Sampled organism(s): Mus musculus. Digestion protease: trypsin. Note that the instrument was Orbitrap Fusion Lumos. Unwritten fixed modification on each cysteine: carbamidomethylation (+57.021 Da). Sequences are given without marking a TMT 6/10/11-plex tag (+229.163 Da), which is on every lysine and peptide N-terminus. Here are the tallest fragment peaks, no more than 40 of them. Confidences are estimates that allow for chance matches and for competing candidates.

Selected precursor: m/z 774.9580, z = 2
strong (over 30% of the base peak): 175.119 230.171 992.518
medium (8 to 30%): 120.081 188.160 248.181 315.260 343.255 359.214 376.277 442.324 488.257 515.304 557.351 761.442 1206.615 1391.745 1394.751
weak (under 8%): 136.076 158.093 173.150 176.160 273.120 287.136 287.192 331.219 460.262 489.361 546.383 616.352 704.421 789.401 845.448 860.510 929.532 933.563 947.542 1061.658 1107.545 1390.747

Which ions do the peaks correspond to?
376.277 [y1]; 489.361 [y2]; 546.383 [y3]; 1061.658 [y8]; 359.214 [b1]; 488.257 [b2]; 789.401 [b5]; 331.219 [a1]; 460.262 [a2]; 120.081 [imm F]; 230.171 [cleaved tag]

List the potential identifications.
EEPGFLTGLK
ID confidence: near certain, 99%
Close rivals: none
Another precursor seems to contribute: LVDFGVSAQLDR/2 at m/z 774.94, with 175.119 [y1]; 442.324 [b2]; 557.351 [b3]; 704.421 [b4]; 761.442 [b5]; 845.448 [y8]; 860.510 [b6]; 947.542 [b7]; 992.518 [y9]; 1107.545 [y10]; 1206.615 [y11]